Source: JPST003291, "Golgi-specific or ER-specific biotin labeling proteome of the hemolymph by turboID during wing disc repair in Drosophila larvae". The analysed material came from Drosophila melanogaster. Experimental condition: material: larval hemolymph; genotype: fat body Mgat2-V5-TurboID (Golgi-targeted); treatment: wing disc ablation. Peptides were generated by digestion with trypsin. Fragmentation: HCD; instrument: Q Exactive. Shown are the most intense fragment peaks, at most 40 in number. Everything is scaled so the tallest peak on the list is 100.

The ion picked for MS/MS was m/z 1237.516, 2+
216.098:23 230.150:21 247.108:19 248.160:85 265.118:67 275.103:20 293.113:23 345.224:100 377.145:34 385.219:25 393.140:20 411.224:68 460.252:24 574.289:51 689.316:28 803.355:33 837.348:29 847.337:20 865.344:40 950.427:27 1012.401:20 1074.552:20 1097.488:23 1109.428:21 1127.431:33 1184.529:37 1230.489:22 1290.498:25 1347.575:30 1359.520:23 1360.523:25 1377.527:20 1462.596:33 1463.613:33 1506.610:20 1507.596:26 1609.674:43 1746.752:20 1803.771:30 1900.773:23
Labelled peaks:
* 216.098 = internal-TN
* 230.150 = y2-H2O+
* 248.160 = y2+
* 265.118 = a2+
* 275.103 = b2-H2O+
* 293.113 = b2+
* 377.145 = internal-FND
* 393.140 = internal-NDY
* 411.224 = y3+
* 574.289 = y4+
* 689.316 = y5+
* 803.355 = y6+
* 837.348 = a7+
* 847.337 = b7-H2O+
* 865.344 = b7+
* 950.427 = y7+
* 1012.401 = b8+
* 1097.488 = y8+
* 1109.428 = b9-H2O+
* 1127.431 = b9+
* 1184.529 = y9+
* 1290.498 = b10+
* 1347.575 = y10+
* 1359.520 = b11-H2O+
* 1360.523 = b11-NH3+
* 1377.527 = b11+
* 1462.596 = y11+
* 1506.610 = b12-H2O+
* 1507.596 = b12-NH3+
* 1609.674 = y12+
* 1746.752 = y13+
* 1803.771 = y14+
* 1900.773 = b15+
Match: EYTNYGHFDYSFFNDYYTK
Reliability: 99%
Also possible: none close
Modifications: none | Molecular formula: C118H144N24O36 | Share of listed intensity explained: 81% | Backbone bonds with an ion: 14 of 18 | Taxon: Drosophila melanogaster | Residues whose order the peaks leave open: E1-Y2, T3-Y5, T18-K19